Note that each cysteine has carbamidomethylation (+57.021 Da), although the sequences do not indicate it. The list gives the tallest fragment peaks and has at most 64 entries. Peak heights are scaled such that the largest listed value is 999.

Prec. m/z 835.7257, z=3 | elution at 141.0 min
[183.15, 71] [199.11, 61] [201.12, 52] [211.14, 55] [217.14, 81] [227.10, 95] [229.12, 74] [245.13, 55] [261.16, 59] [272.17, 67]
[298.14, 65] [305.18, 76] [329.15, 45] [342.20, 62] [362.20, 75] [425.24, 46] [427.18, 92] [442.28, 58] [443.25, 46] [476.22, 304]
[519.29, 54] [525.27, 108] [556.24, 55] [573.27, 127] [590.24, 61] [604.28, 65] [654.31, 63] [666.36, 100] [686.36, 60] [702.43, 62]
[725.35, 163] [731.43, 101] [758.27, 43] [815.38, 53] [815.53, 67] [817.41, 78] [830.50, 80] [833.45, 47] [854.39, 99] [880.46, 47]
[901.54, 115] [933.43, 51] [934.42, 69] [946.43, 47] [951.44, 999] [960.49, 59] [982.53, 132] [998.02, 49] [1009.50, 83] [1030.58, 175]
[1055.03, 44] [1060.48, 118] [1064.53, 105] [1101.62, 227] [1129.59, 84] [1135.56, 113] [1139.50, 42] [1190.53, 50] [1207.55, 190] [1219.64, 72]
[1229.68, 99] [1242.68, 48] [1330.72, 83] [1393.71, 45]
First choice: MLDNVIEMNFYAIPEAEYTNK
Est. probability: 0.99
Other candidates: -
Modifications: none
Formula: C112H169N25O36S2
Backbone bonds with an ion: 15 of 20
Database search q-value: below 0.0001
Protein: Ribonucleoside-diphosphate reductase subunit alpha (nrdA, O66503)
Taxon: Aquifex aeolicus
Neutral mass: 2504.155 Da
Order taken from the database: M1-L2, D3-V5, E7-M8, N20-K21
Fragment matches:
* 183.15 = IP-CO internal
* 199.11 = PE-CO internal
* 201.12 = LD-CO internal
* 211.14 = IP internal
* 217.14 = a2
* 227.10 = PE internal
* 229.12 = LD internal
* 245.13 = b2
* 261.16 = y2
* 298.14 = PEA internal
* 329.15 = DNV internal
* 342.20 = VIE internal
* 362.20 = y3
* 427.18 = PEAE internal
* 476.22 = y8++
* 525.27 = y4
* 556.24 = b5-NH3
* 573.27 = b5
* 590.24 = PEAEY internal
* 654.31 = y5
* 686.36 = b6
* 725.35 = y6
* 854.39 = y7
* 933.43 = y8-H2O
* 934.42 = y8-NH3
* 946.43 = b8
* 951.44 = y8
* 1060.48 = b9
* 1064.53 = y9
* 1135.56 = y10
* 1190.53 = b10-NH3
* 1207.55 = b10

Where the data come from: The sample comes from Aquifex aeolicus. Experimental condition: strain: VF5; material: cells; medium: SME mineral medium with thiosulfate under H2/CO2; time: late exponential phase; extract: total protein extract (5% SDS), S-Trap digestion. Proteins were proteolysed with trypsin. The fragmentation method was HCD, and the measurements were made on Q Exactive.